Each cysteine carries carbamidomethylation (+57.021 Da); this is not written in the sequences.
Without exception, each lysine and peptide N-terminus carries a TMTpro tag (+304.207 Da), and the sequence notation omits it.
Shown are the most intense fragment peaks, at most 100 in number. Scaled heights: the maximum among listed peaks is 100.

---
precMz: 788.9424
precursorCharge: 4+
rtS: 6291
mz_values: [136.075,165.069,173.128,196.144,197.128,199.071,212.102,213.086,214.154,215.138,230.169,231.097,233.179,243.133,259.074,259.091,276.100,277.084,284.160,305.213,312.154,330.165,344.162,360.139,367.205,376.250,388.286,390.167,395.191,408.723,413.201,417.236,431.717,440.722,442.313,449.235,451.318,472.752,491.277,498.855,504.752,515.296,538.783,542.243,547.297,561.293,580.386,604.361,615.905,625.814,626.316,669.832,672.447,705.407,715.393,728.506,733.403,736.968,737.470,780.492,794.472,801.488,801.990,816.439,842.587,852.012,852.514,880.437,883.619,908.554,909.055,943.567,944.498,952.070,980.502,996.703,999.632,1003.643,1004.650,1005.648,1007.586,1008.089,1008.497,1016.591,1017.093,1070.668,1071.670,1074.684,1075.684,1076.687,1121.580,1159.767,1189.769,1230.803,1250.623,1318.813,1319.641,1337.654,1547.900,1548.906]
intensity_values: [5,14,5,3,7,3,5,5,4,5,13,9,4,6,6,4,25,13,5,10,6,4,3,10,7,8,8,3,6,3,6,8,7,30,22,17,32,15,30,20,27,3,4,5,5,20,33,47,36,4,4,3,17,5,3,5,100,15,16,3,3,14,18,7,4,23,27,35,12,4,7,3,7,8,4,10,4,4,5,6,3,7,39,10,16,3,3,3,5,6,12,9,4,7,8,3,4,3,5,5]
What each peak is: y1 +K 451.318 | y2 +K 883.619 | y2²⁺ 442.313 | y3 +L 996.703 | y3²⁺ 498.855 | y4 +Y 1159.767 | y4²⁺ 580.386 | y5 +A 1230.803 | y5²⁺ 615.905 | y6²⁺ +L 672.447 | y7²⁺ +E 736.968 | y8²⁺ +E 801.488 | y9²⁺ +T 852.012 | y10²⁺ +L 908.554 | y11²⁺ +S 952.070 | y12²⁺ +E 1016.591 | b1 +A 376.250 | b2 +D 491.277 | b3 +L 604.361 | b4 +E 733.403 | b5 +M[Oxidation] 880.437 | b6 +Q 1008.497 | b7 +I 1121.580 | b8 +E 1250.623 | b9 +S 1337.654 | y12-H2O²⁺ 1007.586 | b4-H2O 715.393 | b5-CH4SO 816.439 | b6-CH4SO 944.498 | b9-H2O 1319.641 | a4 705.407 | a6 980.502 | internal-LT-H2O 197.128 | internal-TE-H2O 213.086 | internal-LT 215.138 | internal-TE 231.097 | internal-LE 243.133 | internal-EM[Oxidation]-H2O 259.074 | internal-EE 259.091 | internal-M[Oxidation]Q 276.100 | internal-EM[Oxidation] 277.084 | internal-IES-H2O 312.154 | internal-IES 330.165 | internal-TEE 360.139 | internal-LEM[Oxidation] 390.167 | internal-AYLK 780.492 | Imm-Y 136.075 | cleaved tag 305.213 | y7²⁺ 13C 737.470 | y8²⁺ 13C 801.990 | y9²⁺ 13C 852.514 | y10²⁺ 13C 909.055 | y12-H2O²⁺ 13C 1008.089 | y12²⁺ 13C 1017.093
First choice: ADLEM[Oxidation]QIESLTEELAYLKK
Conf.: 99%
Molecular formula: C122[13C]21H237N25[15N]6O44S
Species: Homo sapiens
Order not shown by the fragments: none

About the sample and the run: In terms of species, the sample is from Homo sapiens. Protease for the digest: trypsin. The spectra come from Orbitrap Exploris 480, and fragmentation was by HCD.